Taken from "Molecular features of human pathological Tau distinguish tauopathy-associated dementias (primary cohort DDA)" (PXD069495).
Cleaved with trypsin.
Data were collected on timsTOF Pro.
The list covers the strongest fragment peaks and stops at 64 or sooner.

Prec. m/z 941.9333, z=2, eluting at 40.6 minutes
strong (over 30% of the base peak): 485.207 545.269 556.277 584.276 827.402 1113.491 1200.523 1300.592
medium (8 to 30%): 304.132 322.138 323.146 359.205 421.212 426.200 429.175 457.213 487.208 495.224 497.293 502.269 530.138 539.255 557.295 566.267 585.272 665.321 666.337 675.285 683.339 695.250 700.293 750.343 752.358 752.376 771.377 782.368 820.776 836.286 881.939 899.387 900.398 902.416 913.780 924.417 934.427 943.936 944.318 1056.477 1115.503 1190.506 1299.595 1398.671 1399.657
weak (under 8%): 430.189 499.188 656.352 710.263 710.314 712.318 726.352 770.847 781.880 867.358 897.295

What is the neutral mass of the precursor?
1881.852 Da, obtained as 2 × (m/z − 1.00728).

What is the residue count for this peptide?
Length: 18 residues.

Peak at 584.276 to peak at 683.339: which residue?
Between the peaks lies a gap of 99.063, matching valine (V), for which the residue mass is 99.068.

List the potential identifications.
ASYYVVSGNDPANGEPSR
How sure: 0.99

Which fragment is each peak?
y(3) 359.205, y(5) 545.269, y(11) 1113.491, y(12) 1200.523, y(13) 1299.595, y(14) 1398.671, b(3) 322.138, b(4) 485.207, b(5) 584.276, b(6) 683.339, b(8) 827.402, b(10) 1056.477, b(3)-H2O 304.132, b(5)-H2O 566.267, b(6)-H2O 665.321, b(7)-H2O 752.358, b(9)-NH3 924.417, a(4) 457.213, a(5) 556.277

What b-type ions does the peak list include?
b3, b4, b5, b6, b8 and b10.

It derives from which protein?
Microtubule-associated protein 1A (MAP1A, P78559), residues 2717 to 2734.

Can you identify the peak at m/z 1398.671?
m/z 1398.671 = y(14); the last 14 residues (VVSGNDPANGEPSR), charge 1+.